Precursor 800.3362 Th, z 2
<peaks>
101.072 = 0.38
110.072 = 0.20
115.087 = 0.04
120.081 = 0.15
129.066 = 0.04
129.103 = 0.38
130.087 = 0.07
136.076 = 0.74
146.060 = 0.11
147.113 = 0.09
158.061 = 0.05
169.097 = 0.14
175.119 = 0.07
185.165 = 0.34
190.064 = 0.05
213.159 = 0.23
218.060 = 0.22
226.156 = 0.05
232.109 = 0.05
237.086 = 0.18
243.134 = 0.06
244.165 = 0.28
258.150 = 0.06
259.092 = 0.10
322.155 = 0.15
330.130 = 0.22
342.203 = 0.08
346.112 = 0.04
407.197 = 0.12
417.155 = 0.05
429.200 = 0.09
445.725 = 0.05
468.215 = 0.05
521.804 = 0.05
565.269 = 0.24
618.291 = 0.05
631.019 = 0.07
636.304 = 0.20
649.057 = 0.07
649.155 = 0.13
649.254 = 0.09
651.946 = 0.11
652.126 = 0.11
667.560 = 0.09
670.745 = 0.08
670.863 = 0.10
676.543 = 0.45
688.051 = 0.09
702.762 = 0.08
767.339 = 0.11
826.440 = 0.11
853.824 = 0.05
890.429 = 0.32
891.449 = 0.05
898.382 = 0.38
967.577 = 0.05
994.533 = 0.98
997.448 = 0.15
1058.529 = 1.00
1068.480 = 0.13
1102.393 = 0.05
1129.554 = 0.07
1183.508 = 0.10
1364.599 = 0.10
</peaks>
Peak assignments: 147.113 -> y1 | 407.197 -> y3 | 565.269 -> y5 | 636.304 -> y6 | 767.339 -> y7 | 898.382 -> y8 | 997.448 -> y9 | 1068.480 -> y10 | 1183.508 -> y11 | 218.060 -> b2 | 346.112 -> b3 | 417.155 -> b4 | 129.103 -> y1-H2O | 130.087 -> y1-NH3 | 258.150 -> y2-H2O | 618.291 -> y6-H2O | 1364.599 -> y13-H2O | 190.064 -> a2 | 101.072 -> imm Q
Sequence: GC[Carbamidomethyl]QADAVMMAGTMEK [very high, 99%]
Formula: C62H106N18O23S4
Monoisotopic mass: 1598.6561 Da
Precursor error: +1.1 ppm
Explained intensity: 27%
Protein's organism: Trypanosoma brucei
Measured neutral mass: 1598.658 Da

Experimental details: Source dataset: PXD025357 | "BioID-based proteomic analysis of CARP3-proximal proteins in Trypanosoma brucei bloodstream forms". This one is from Trypanosoma brucei. Experimental condition: material: cells; time: bloodstream form. Digestion of the proteins employed trypsin. Instrument of acquisition: Q Exactive. Processing: isotope clusters collapsed and converted to charge 1; other peaks left as measured.